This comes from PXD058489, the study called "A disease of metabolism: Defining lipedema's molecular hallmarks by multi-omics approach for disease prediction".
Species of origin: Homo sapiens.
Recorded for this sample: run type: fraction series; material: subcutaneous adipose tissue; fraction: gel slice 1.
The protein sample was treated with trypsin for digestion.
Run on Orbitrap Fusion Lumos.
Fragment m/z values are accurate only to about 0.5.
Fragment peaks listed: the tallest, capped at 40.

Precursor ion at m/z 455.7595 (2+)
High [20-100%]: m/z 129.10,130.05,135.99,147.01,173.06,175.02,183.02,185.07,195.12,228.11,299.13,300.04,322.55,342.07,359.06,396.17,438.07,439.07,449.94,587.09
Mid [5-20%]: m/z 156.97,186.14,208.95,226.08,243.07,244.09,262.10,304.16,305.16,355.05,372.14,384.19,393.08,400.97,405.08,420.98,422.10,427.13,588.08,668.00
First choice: QLGPGVPSR - 70%
Matched peaks: 175.02: y1; 262.10: y2; 359.06: y3; 299.13: b3; 396.17: b4; 156.97: y1-H2O; 244.09: y2-H2O